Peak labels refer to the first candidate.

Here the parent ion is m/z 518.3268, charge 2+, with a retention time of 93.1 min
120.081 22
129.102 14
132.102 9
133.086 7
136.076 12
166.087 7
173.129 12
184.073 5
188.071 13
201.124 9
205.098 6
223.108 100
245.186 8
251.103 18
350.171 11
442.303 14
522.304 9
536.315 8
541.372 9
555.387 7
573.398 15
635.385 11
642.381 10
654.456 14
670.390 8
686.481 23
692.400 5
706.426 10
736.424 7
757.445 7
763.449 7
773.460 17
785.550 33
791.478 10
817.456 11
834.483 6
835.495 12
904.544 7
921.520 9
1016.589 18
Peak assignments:
m/z 132.102: y1 +L
m/z 245.186: y2 +L
m/z 573.398: y5 +KTV
m/z 686.481: y6 +L
m/z 785.550: y7 +V
m/z 251.103: b2 +SY
m/z 350.171: b3 +V
m/z 692.400: b6 +LKT
m/z 904.544: b8 +VL
m/z 555.387: y5-H2O
m/z 773.460: b7-H2O
m/z 223.108: a2
m/z 173.129: internal TV-CO
m/z 201.124: internal TV
m/z 442.303: internal VLKT
m/z 136.076: Imm-Y
Best match: SYVLKTVLL
ID confidence: 99%
Formula: C50H86N10O13
Calculated mass: 1034.6376 Da
Mass error: +1.4 ppm
Backbone bonds with an ion: 6 of 8
From protein: Inositol 1,4,5-trisphosphate receptor-interacting protein-like 2 (ITPRIPL2, Q3MIP1)
Residues whose order the peaks leave open: S1-Y2, K5-T6

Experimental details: The sample originates from Homo sapiens. Sample conditions: material: primary tumor tissue (colon); clinical group: colorectal adenocarcinoma; extract: HLA class I peptides (W6/32 immunoprecipitation). No protease was used to prepare these peptides. The mass spectrometer was Orbitrap Ascend.